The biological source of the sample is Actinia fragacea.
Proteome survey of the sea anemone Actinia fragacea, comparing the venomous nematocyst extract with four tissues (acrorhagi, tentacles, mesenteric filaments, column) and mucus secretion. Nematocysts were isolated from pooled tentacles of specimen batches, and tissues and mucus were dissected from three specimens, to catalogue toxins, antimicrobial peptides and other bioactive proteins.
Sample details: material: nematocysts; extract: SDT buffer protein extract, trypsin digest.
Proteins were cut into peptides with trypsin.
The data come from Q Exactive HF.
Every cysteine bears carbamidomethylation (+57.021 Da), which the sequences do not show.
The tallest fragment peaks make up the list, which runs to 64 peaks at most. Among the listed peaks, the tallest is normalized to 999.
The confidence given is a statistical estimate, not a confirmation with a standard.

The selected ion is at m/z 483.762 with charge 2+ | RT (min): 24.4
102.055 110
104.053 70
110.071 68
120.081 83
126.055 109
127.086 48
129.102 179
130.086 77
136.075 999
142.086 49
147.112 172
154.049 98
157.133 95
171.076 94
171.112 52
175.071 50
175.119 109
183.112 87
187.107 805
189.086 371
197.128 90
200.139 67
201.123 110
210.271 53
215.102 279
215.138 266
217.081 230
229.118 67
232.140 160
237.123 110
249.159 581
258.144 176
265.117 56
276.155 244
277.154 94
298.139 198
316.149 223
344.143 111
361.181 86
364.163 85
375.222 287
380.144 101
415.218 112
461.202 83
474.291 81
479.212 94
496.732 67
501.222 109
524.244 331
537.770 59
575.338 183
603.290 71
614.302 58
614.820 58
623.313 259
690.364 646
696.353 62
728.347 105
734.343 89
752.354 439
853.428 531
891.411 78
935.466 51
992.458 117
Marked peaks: {"147.112": "y1", "276.155": "y2", "375.222": "y3", "474.291": "y4", "575.338": "y5", "690.364": "y6", "853.428": "y7", "277.154": "b2", "129.102": "y1-H2O", "130.086": "y1-NH3", "258.144": "y2-H2O", "249.159": "a2", "298.139": "internal-DTV-H2O", "316.149": "internal-DTV", "380.144": "internal-YDT", "415.218": "internal-DTVV", "479.212": "internal-YDTV", "102.055": "immonium E", "136.075": "immonium Y"}
ID: IYDTVVEK
Confidence in the match: secure, 99%
Alternatives: none in contention
Mods: none
Matched intensity: 46%
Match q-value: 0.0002
Protein: aldehyde dehydrogenase (NAD(+)) (LOC116299278, A0A6P8I715)